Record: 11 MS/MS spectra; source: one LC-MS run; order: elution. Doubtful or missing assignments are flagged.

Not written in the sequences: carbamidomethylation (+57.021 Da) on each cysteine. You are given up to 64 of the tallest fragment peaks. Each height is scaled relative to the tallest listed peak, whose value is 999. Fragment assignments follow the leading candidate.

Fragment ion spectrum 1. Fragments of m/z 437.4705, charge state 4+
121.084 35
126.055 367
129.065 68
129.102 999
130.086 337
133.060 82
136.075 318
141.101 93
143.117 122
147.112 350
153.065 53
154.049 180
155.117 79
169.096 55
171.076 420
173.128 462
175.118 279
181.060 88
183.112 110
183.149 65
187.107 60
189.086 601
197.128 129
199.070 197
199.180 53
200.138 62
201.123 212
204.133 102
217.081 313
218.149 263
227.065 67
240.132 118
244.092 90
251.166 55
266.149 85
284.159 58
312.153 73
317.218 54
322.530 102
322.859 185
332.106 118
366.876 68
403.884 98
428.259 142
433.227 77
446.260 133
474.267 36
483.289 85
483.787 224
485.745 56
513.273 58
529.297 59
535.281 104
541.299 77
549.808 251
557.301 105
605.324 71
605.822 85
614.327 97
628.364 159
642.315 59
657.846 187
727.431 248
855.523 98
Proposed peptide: unknown

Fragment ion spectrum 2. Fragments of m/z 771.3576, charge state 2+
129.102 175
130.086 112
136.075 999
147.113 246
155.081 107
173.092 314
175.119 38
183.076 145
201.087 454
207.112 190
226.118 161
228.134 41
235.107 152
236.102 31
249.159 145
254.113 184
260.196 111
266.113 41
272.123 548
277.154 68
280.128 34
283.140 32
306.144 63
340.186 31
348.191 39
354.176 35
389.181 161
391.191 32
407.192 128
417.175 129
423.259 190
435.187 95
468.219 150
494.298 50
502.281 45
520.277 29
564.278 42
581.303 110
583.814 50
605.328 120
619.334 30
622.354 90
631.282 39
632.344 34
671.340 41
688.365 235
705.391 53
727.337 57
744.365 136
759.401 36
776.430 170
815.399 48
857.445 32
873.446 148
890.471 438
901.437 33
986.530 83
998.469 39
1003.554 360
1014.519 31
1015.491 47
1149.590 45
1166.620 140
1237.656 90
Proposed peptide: unidentified

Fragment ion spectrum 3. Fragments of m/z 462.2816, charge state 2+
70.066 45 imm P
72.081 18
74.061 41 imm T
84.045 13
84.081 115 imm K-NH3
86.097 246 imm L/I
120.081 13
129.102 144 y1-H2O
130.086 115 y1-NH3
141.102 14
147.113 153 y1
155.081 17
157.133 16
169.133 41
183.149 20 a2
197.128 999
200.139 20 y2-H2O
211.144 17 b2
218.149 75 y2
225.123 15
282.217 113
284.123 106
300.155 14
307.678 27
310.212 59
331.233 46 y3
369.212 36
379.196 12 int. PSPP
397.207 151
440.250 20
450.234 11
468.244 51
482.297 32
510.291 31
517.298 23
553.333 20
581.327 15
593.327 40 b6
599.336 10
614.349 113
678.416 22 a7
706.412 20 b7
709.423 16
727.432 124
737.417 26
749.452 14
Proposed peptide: IPSPPTIAK
Confidence: tentative, 45%

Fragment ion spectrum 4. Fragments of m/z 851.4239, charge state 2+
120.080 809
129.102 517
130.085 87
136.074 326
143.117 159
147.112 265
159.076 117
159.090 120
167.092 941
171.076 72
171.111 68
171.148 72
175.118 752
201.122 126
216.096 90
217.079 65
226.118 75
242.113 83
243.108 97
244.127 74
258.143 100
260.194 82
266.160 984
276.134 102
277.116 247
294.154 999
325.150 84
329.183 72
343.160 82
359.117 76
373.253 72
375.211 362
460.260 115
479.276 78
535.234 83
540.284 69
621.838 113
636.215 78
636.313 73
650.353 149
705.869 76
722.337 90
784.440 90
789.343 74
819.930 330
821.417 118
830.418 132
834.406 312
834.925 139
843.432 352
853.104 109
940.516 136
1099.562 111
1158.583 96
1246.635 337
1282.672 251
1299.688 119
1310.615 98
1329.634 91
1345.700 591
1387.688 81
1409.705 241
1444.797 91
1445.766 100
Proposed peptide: unassigned

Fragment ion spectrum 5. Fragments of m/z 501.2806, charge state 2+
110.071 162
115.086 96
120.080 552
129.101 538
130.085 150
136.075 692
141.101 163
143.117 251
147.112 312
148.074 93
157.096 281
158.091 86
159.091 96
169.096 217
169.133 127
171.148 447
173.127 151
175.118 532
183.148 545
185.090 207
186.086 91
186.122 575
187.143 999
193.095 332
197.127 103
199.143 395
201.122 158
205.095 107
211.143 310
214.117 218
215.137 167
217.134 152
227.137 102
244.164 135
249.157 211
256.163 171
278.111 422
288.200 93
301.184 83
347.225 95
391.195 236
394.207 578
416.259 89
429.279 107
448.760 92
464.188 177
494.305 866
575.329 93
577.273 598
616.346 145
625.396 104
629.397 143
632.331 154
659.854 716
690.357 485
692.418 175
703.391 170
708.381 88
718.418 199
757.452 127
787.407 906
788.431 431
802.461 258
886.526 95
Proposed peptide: no peptide assigned

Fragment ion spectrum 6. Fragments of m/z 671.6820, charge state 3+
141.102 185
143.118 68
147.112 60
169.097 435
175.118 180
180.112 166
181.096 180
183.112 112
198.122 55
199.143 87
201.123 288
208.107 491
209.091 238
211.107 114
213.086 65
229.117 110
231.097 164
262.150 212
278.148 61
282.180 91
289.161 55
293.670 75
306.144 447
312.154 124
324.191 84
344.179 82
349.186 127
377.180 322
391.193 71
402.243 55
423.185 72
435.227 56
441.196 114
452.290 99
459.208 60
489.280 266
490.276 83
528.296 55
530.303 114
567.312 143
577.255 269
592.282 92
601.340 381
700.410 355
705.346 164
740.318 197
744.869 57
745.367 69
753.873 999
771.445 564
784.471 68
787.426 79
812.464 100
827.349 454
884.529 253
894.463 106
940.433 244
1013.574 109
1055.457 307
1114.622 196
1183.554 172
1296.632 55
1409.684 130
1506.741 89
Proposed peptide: no reliable match
A peptide near this m/z would explain some peaks: EVTELAVAQLNR (2+), giving y1 175.118, b2 229.117, y2 289.161, y3 402.243, b4 459.208, y4 530.303, y5 601.340, y6 700.410, y7 771.445, y8 884.529, y9 1013.574, y10 1114.622

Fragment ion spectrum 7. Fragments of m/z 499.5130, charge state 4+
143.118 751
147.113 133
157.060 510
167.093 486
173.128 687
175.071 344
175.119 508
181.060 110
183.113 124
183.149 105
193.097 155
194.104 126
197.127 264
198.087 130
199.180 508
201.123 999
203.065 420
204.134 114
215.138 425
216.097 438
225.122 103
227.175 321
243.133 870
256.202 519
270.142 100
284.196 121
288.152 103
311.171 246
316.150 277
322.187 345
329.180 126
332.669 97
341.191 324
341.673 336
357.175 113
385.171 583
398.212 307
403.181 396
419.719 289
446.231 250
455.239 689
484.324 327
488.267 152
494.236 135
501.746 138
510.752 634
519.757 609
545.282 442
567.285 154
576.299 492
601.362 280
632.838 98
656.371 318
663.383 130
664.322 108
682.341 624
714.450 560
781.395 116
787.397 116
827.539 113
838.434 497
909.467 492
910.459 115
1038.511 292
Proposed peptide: unassigned

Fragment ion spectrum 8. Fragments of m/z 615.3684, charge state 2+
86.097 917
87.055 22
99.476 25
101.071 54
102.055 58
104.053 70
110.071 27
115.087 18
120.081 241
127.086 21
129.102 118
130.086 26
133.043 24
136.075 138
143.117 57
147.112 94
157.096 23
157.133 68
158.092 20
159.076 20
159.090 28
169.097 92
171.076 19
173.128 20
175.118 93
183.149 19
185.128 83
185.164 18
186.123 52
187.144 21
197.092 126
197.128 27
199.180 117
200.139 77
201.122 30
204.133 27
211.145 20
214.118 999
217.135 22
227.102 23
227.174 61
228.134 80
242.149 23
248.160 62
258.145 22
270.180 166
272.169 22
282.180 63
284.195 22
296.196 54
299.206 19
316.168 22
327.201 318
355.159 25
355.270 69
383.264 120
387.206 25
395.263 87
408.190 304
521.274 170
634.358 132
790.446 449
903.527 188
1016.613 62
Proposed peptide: no reliable match

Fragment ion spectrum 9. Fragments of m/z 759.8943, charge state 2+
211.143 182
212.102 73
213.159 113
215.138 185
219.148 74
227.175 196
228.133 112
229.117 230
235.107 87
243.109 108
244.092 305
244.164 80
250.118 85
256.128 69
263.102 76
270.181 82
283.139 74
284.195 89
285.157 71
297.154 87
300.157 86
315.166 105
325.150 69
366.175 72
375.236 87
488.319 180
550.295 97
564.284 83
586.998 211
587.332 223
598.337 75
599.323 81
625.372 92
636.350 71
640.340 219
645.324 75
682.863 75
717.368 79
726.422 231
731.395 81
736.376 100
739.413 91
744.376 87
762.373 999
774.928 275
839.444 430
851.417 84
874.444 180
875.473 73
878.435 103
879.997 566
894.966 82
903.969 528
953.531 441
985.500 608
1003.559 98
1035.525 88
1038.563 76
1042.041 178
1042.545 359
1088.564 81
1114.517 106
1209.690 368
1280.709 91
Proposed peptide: none found

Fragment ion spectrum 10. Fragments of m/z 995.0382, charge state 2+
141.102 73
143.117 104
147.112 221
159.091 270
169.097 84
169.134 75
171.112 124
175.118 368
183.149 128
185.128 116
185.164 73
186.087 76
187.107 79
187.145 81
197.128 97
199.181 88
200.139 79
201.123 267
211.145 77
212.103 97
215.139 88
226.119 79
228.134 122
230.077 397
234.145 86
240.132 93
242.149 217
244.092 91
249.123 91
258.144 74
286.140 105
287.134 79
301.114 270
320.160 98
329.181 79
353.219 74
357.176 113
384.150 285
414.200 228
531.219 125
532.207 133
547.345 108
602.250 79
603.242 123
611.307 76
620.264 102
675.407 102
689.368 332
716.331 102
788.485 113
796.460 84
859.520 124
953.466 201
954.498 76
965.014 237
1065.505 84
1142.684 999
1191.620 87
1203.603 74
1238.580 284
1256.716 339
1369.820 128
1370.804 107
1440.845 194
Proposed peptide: no confident match

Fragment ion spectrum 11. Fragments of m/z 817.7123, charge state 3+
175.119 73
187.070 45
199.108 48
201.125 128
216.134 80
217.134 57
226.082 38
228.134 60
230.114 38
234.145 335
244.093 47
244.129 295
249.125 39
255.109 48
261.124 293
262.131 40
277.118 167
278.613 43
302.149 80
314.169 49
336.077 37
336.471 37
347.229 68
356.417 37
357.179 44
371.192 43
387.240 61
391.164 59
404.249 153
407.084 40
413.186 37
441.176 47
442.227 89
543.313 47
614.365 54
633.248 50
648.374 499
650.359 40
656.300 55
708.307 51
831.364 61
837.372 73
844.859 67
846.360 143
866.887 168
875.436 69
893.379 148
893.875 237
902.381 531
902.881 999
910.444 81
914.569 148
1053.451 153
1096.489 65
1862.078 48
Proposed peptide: no confident match

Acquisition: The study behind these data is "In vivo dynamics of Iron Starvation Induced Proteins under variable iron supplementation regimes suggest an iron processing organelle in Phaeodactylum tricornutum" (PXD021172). organism=Phaeodactylum tricornutum. Sample details: material: cells. Proteolytic enzyme: trypsin. Acquisition was done on Q Exactive Plus.